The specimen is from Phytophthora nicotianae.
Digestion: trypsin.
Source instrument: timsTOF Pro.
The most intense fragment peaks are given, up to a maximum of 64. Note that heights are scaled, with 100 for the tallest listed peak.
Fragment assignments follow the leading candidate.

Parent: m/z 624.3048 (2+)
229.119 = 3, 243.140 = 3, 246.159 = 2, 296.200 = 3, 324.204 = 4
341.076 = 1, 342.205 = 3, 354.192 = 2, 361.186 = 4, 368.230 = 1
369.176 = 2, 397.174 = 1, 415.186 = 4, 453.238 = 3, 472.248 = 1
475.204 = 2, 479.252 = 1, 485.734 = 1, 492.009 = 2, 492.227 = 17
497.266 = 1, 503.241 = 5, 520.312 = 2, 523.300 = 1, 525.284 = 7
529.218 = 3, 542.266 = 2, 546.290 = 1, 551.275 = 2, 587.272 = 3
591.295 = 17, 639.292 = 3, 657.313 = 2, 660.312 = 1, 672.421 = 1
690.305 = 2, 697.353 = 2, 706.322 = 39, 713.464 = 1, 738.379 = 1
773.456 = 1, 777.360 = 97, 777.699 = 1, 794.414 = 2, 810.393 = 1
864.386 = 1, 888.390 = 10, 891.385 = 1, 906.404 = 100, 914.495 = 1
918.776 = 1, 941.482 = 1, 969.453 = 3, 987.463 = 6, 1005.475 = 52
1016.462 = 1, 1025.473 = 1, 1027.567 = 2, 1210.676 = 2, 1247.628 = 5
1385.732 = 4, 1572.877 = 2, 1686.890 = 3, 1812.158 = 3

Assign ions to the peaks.
- y2+, 246.16
- y3+, 361.19
- y4+, 492.23
- y5+, 591.30
- y6+, 706.32
- y7+, 777.36
- y8+, 906.40
- y9+, 1005.48
- y9++, 503.24
- b3+, 342.21
- b6+, 657.31
- y4-NH3+, 475.20
- y8-H2O+, 888.39
- y9-H2O+, 987.46
- y10-NH3++, 551.28
- b4-H2O+, 453.24
- b7-H2O+, 738.38
- int. VE, 229.12
- int. VEAD, 415.19

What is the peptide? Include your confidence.
ELVEADVMDAR, probability 99%

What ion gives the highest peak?
The peak at m/z 906.404 comes from y8+, that is, the last 8 residues (EADVMDAR), charge 1+.

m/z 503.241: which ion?
m/z: 503.241 | Ion: y9++ | Description: the last 9 residues (VEADVMDAR), charge 2+

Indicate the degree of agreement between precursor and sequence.
Referenced to the computed m/z of 624.3005, the error is +7.0 ppm.